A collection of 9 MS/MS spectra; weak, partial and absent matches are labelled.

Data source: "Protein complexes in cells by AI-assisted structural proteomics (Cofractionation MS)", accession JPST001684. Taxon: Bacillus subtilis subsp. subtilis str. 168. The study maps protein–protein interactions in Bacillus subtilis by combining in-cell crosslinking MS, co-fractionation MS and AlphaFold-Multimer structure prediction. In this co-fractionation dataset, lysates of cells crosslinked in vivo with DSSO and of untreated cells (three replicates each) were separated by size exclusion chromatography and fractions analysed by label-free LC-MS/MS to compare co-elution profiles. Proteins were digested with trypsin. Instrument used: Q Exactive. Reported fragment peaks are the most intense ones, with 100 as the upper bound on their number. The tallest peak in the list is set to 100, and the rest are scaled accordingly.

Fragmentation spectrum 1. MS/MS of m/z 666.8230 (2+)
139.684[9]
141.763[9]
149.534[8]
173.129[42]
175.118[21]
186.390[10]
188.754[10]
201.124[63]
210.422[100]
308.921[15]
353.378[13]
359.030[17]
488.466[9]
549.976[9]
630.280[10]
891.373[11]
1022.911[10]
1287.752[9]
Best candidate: SLLQGM[Oxidation]EM[Oxidation]VHR
Certainty: 90%
Modified residues: oxidation on M6 and oxidation on M8
Cleavages seen: 3 of 10
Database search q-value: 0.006
Residues the ladder does not order: S1-L2, L3-Q4, G5-H10
Fragment matches:
173.129,a2
175.118,y1
201.124,b2
891.373,y7

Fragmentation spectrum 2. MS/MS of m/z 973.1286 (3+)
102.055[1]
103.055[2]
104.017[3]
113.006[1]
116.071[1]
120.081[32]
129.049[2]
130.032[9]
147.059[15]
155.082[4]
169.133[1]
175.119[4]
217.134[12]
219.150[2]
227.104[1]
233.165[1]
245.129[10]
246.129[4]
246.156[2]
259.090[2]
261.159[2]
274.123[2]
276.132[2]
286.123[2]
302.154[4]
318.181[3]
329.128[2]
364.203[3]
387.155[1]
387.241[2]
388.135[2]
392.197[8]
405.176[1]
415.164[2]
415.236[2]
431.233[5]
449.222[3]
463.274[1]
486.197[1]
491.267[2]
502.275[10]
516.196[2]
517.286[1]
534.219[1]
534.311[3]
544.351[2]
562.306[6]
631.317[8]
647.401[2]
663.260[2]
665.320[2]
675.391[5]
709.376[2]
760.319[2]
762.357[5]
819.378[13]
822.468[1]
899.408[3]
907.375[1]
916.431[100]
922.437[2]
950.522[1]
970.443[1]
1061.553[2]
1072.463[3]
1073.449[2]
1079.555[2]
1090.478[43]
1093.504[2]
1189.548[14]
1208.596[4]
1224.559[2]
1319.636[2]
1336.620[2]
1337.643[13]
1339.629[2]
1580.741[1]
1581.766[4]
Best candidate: LMGLFIFQEEEPFFVC[+71.0371]PGMEAGQAR
Certainty: 90%
Fragment matches:
102.055,immonium E
120.081,immonium F
155.082,internal PG
175.119,y1
217.134,a2
227.104,internal EP
233.165,internal LF-CO
245.129,b2
246.129,internal VC[+71.0371]-CO
246.156,y2
259.090,internal EE
261.159,internal LF
274.123,internal VC[+71.0371]
276.132,internal FQ
286.123,internal PGM
302.154,b3
318.181,internal GLF
329.128,internal C[+71.0371]PG
387.241,a4
388.135,internal EEE
392.197,internal PFF
405.176,internal FQE
415.164,internal PGME
415.236,b4
431.233,y4
449.222,internal MGLF
491.267,internal PFFV
502.275,y5
516.196,internal QEEE
534.219,internal FQEE
534.311,a5
562.306,b5
631.317,y6
675.391,b6
762.357,y7
819.378,y8
822.468,b7
899.408,y9-NH3
916.431,y9
950.522,b8
1061.553,b9-H2O
1072.463,y10-H2O
1073.449,y10-NH3
1079.555,b9
1090.478,y10
1189.548,y11
1208.596,b10
1319.636,b11-H2O
1336.620,y12
1337.643,b11
1580.741,y14
1581.766,b13

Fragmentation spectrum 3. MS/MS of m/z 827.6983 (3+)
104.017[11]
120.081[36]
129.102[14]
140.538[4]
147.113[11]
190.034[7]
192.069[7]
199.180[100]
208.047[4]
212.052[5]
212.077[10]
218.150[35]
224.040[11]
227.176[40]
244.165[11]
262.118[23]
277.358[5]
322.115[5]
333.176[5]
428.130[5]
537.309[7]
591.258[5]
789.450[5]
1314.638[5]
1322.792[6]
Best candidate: ILSGDEEEIEM[Oxidation]RDLEDEEDAK
Certainty: 90%
Modified residues: oxidation on M11
Cleavages seen: 5 of 20
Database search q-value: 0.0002
Residues the ladder does not order: S3-D16
Fragment matches:
129.102,y1-H2O
147.113,y1
199.180,a2
218.150,y2
227.176,b2
333.176,y3
591.258,y5

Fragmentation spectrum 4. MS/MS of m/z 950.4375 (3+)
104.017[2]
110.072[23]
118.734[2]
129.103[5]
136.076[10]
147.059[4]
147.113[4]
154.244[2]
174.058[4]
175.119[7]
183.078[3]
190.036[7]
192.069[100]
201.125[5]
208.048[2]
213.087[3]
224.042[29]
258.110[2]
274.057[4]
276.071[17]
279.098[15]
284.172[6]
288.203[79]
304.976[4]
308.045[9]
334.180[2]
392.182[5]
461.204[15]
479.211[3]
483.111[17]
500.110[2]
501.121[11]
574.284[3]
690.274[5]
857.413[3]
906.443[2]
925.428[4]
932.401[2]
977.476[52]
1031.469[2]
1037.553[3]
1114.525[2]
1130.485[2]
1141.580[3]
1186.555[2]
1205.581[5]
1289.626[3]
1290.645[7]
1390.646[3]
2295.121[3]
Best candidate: YDISIC[+71.0371]TFGHAGDGNLHPTC[+71.0371]TTDIR
Certainty: 90%
Fragment matches:
110.072,immonium H
136.076,immonium Y
175.119,y1
201.125,internal IS
279.098,b2
288.203,y2
392.182,b3
461.204,b4-H2O
479.211,b4
574.284,b5-H2O
690.274,internal PTC[+71.0371]TTD
977.476,y8
1114.525,y9

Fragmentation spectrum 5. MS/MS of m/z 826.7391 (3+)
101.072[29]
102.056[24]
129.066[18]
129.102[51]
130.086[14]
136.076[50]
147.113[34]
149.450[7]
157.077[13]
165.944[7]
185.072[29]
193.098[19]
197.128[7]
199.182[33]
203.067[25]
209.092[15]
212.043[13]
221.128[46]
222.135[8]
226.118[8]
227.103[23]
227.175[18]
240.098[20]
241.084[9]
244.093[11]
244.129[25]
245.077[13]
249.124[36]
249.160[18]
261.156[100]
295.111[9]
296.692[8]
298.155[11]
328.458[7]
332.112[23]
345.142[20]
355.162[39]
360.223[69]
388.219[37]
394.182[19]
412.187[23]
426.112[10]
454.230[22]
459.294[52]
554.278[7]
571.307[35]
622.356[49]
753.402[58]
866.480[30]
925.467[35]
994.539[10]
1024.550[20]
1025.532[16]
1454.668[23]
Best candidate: LLTNEPEQVSDEEQLMYVVNK
Certainty: 99%
Modified residues: none
Cleavages seen: 12 of 20
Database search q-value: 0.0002
Residues the ladder does not order: T3-E5, P6-Q8, S10-E13
Fragment matches:
101.072,immonium Q
102.056,immonium E
129.102,y1-H2O
130.086,y1-NH3
136.076,immonium Y
147.113,y1
199.182,a2
203.067,internal SD
209.092,internal EP-H2O
227.103,internal EP
227.175,b2
244.093,internal NE
244.129,y2-NH3
245.077,internal DE
261.156,y2
295.111,internal MY
332.112,internal SDE
345.142,internal TNE
355.162,internal PEQ
360.223,y3
394.182,internal MYV
454.230,internal PEQV
459.294,y4
554.278,b5-NH3
571.307,b5
622.356,y5
753.402,y6
866.480,y7
925.467,b8
994.539,y8
1454.668,y12

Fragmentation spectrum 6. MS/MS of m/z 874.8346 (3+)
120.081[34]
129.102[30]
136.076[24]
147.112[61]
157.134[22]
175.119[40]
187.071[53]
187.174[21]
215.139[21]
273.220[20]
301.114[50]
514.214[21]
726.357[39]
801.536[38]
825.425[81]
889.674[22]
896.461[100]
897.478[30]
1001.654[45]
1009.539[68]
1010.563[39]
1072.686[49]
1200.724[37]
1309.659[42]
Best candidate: NFDHVIVAIGENIQASILTTLILK
Certainty: 90%
Modified residues: none
Cleavages seen: 10 of 23
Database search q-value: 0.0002
Residues the ladder does not order: N1-H4, V5-I6, G10-N12, I13-Q14, S16-I17, L18-L23
Fragment matches:
120.081,immonium F
129.102,y1-H2O
147.112,y1
187.071,internal GE
215.139,internal LT
301.114,internal GEN
514.214,b4
726.357,b6
801.536,y7
825.425,b7
896.461,b8
1001.654,y9
1009.539,b9
1072.686,y10
1309.659,b12

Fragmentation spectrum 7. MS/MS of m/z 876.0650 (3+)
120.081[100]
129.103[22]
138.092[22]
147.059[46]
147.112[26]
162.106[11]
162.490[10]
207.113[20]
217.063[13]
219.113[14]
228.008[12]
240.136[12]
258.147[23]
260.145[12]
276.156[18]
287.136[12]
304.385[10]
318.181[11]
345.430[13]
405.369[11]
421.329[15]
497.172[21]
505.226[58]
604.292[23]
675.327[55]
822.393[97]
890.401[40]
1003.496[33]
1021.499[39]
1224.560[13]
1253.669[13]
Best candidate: IPYFQDGSIM[+15.9949]SFDC[+71.0371]LFAVNDEK
Certainty: 90%
Fragment matches:
120.081,immonium F
129.103,y1-H2O
147.112,y1
219.113,internal FA
258.147,y2-H2O
276.156,y2
318.181,internal FAV
497.172,internal M[+15.9949]SFD
505.226,y4
604.292,y5
675.327,y6
822.393,y7
890.401,b8-H2O
1003.496,b9-H2O
1021.499,b9
1224.560,y10

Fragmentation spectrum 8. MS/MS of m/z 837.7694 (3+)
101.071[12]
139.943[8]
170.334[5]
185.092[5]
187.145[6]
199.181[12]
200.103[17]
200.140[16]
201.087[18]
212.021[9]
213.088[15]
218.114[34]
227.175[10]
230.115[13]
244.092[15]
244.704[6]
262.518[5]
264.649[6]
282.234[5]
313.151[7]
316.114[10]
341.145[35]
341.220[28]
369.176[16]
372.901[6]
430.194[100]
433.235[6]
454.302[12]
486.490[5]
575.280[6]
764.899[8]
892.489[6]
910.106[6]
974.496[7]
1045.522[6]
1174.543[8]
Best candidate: LLNIIDANAVLDKESSQSAVPDQA
Certainty: 60%
Fragment matches:
101.071,immonium Q
185.092,internal PD-CO
199.181,a2
200.103,y2-H2O
201.087,y2-NH3
213.088,internal PD
218.114,y2
227.175,b2
244.092,internal DQ
316.114,y3-NH3
341.145,internal PDQ
341.220,b3
430.194,y4
454.302,b4

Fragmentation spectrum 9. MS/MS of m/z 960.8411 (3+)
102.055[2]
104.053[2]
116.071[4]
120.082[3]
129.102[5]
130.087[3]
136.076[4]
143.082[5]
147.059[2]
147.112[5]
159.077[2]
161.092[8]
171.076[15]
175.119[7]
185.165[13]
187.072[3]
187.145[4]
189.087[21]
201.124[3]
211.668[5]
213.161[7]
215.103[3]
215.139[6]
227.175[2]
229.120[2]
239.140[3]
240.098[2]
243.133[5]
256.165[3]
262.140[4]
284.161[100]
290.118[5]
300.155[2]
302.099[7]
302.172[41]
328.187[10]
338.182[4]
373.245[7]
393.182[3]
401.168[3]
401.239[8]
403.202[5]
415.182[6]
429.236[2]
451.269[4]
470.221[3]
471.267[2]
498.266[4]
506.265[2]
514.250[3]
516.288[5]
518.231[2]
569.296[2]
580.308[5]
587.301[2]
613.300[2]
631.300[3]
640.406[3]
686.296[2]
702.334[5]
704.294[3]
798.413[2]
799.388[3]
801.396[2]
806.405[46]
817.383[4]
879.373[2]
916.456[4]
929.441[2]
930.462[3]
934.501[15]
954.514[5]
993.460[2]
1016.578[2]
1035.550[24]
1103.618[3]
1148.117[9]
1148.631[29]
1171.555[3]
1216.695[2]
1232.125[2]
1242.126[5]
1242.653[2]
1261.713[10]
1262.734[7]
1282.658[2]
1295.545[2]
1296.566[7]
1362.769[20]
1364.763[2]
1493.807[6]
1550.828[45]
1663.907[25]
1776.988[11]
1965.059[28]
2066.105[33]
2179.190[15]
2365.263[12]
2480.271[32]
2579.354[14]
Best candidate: STLVDADLTGMLLGMTLLTKPEEIYR
Certainty: 99%
Modified residues: none
Cleavages seen: 23 of 25
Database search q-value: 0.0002
Residues the ladder does not order: S1-T2, P21-E22
Fragment matches:
102.055,immonium E
104.053,immonium M
136.076,immonium Y
159.077,internal TG
161.092,a2
171.076,b2-H2O
175.119,y1
185.165,internal LV-CO
187.072,internal DA
187.145,internal TL-CO
189.087,b2
201.124,internal DL-CO
213.161,internal LV
215.103,internal VD
215.139,internal TL
227.175,internal LL
229.120,internal DL
243.133,internal EI
284.161,b3-H2O
290.118,internal TGM
300.155,internal ADL
302.099,internal DAD
302.172,b3
328.187,internal LVD
338.182,y2
373.245,a4
401.168,internal VDAD
401.239,b4
403.202,internal LTGM
415.182,internal DADL
429.236,internal TLVD
451.269,y3
569.296,b6-H2O
580.308,y4
587.301,b6
702.334,b7
806.405,y6
916.456,b9
934.501,y7
954.514,y16(2+)
1035.550,y8
1148.631,y9
1232.125,y22-NH3(2+)
1261.713,y10
1362.769,y11
1493.807,y12
1550.828,y13
1663.907,y14
1776.988,y15
1965.059,y17
2066.105,y18
2179.190,y19
2365.263,y21
2480.271,y22
2579.354,y23